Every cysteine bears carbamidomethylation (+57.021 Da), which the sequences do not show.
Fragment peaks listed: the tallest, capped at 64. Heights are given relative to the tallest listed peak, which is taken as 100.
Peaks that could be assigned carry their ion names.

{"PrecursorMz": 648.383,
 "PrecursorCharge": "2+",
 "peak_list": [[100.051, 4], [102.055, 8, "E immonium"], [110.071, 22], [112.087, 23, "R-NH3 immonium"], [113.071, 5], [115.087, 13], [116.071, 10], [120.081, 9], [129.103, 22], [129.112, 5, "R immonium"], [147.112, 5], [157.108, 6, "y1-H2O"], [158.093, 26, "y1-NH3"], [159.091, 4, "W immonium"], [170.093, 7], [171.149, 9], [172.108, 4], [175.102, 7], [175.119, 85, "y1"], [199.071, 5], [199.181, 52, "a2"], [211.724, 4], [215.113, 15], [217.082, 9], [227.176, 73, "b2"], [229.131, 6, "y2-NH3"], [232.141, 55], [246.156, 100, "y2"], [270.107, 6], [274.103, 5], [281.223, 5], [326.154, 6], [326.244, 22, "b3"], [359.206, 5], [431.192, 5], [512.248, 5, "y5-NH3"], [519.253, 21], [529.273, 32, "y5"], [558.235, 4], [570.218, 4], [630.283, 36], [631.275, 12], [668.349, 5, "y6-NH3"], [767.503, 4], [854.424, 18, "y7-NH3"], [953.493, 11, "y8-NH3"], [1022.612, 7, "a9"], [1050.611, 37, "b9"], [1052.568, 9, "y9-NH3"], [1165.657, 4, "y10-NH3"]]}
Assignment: LLVVWRPGEAR (very high, 99%)
Mods: none | Matched intensity: 63% | Bond coverage: 5 of 10 | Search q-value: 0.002 | Organism: Cupriavidus necator

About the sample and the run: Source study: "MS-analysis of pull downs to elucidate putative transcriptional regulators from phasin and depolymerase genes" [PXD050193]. Sample source (organism): Cupriavidus necator H16. Sample details: strain: Re2058/pCB113 (derived from H16); material: promoter pull-down eluate from crude protein extract; medium: mineral salts medium with canola oil and urea; treatment: promoter DNA pull-down. The protein sample was treated with trypsin for digestion. Data were collected on Q Exactive HF. These are deconvoluted peaks, so an ion of higher charge, the precursor included, can appear at its 1+ m/z.